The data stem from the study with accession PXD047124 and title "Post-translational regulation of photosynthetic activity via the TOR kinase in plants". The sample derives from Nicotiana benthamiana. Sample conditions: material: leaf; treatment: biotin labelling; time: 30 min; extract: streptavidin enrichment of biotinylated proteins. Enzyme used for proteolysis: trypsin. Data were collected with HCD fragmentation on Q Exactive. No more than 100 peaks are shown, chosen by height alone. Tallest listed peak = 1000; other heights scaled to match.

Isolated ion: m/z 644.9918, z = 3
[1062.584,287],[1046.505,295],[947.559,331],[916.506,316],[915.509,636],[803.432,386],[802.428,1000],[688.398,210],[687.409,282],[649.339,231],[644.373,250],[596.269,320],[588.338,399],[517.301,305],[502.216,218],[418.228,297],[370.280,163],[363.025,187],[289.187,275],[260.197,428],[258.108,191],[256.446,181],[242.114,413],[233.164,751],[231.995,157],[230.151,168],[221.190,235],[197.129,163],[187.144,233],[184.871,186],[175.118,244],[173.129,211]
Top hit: [Acetyl]-AQDGSLEQFLDVAVEAAK (confidence 99%)
Modifications: acetylation on the N-terminus | Intensity explained: 51% | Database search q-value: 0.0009 | Observed mass: 1931.954 Da | Stretches of unproven order: A1-Q2, D3-Q8, A16-K18
Peak assignments: [(802.43, "y8"), (915.51, "y9"), (242.11, "b2"), (588.34, "y6"), (803.43, "y8 isotope"), (596.27, "b6-18"), (916.51, "y9 isotope"), (517.30, "y5"), (418.23, "y4"), (1062.58, "y10"), (687.41, "y7"), (289.19, "y3"), (258.11, "internal EQ")]